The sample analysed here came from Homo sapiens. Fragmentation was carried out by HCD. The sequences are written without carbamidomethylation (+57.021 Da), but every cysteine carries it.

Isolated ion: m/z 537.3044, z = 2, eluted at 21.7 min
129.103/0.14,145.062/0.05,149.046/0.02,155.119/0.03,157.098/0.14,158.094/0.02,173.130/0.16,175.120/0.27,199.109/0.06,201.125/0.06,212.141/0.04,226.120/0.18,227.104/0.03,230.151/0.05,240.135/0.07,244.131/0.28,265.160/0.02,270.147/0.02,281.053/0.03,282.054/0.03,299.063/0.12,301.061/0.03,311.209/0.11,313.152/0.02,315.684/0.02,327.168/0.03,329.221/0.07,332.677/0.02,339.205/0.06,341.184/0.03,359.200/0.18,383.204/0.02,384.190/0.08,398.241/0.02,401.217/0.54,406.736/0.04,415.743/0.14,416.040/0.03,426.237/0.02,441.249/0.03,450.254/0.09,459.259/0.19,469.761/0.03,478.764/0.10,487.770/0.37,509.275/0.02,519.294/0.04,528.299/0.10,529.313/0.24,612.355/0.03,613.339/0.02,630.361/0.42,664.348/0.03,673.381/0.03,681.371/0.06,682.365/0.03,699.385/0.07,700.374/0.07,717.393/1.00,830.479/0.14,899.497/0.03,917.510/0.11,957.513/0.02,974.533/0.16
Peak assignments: 129.103 [a(2)]; 145.062 [internal GS]; 157.098 [b(2)]; 158.094 [y(1)-17]; 173.130 [internal SL-28]; 175.120 [y(1)]; 199.109 [internal PE-28]; 201.125 [internal SL]; 212.141 [internal TK-18]; 226.120 [b(3)-18]; 227.104 [internal PE]; 230.151 [internal TK]; 244.131 [b(3)]; 315.684 [y(5)^2+]; 339.205 [b(4)-18]; 359.200 [y(6)^2+]; 383.204 [y(3)-18]; 384.190 [y(3)-17]; 401.217 [y(3)]; 406.736 [y(7)-18^2+]; 415.743 [y(7)^2+]; 426.237 [b(5)-18]; 459.259 [y(8)^2+]; 478.764 [y(9)-18^2+]; 487.770 [y(9)^2+]; 528.299 [precursor-18^2+]; 529.313 [y(4)]; 612.355 [y(5)-18]; 613.339 [y(5)-17]; 630.361 [y(5)]; 699.385 [y(6)-18]; 717.393 [y(6)]; 830.479 [y(7)]; 899.497 [b(9)]; 917.510 [y(8)]; 957.513 [y(9)-17]; 974.533 [y(9)]
ID: VGSLSTKPER - very strong
Modified residues: none
Formula: C45H80N14O16
Precursor error: +6.1 ppm
Intensity explained: 83%
Cleavages seen: 8 of 9
Protein match: Phosphatidylinositol 4-phosphate 5-kinase type-1 alpha (PIP5K1A, Q99755)
Position in protein: 97-106
Organism: Homo sapiens
Order not fixed by the main ion series: P8-E9